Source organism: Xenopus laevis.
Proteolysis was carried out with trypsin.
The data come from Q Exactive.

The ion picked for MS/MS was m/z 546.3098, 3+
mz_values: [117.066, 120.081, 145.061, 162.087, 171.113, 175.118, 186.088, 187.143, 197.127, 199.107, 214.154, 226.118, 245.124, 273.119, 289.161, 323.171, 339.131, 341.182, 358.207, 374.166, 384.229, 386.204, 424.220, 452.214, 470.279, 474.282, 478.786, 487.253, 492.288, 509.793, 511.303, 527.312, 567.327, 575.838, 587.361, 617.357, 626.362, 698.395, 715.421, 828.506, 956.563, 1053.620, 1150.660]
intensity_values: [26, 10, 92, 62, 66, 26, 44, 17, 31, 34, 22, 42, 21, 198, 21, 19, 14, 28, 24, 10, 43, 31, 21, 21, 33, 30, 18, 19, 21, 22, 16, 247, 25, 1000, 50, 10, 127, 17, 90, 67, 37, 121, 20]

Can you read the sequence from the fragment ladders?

The precursor, m/z 546.3098 with charge state 3+, has neutral mass 1635.908 Da.

y ladder, read from the C-terminal end, beginning with water plus a proton (19.018):
y1 175.118: +156.100 = R
y2 289.161: +114.043 = N
y3 474.282: +185.121 = K(+57.02)
y4 587.361: +113.079 = L/I
y5 715.421: +128.060 = Q
y6 828.506: +113.085 = L/I
y7 956.563: +128.057 = Q
y8 1053.620: +97.057 = P
y9 1150.660: +97.040 = P
Going from the last y ion to the whole peptide (MH+): 486.25 = a stretch of undetermined residues

Stepping through the b ions from the N-terminus, beginning from a proton (1.007):
b2 145.061: +144.054 = maybe G + S; order not shown
b3 273.119: +128.058 = Q
b4 386.204: +113.085 = L/I
b5 487.253: +101.049 = T

What the steps support is [144.054 Da]QLTPPQLQLK[+57.0215]NR; they leave the rest open. Any L could be I.

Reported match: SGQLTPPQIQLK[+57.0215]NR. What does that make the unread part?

- SG: calculated 144.053, observed 144.054
Peptide mass: 1635.906 Da (calculated).

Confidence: 0.90
Interpreted peaks: 117.066 a2; 145.061 b2; 171.113 TP-CO internal; 175.118 y1; 186.088 GQ internal; 199.107 TP internal; 226.118 PQ internal; 245.124 a3; 273.119 b3; 289.161 y2; 323.171 PPQ internal; 358.207 a4; 386.204 b4; 424.220 TPPQ internal; 474.282 y3; 478.786 y7^2; 487.253 b5; 527.312 y8^2; 567.327 y9-NH3^2; 575.838 y9^2; 587.361 y4; 617.357 y10-H2O^2; 626.362 y10^2; 698.395 y5-NH3; 715.421 y5; 828.506 y6; 956.563 y7; 1053.620 y8; 1150.660 y9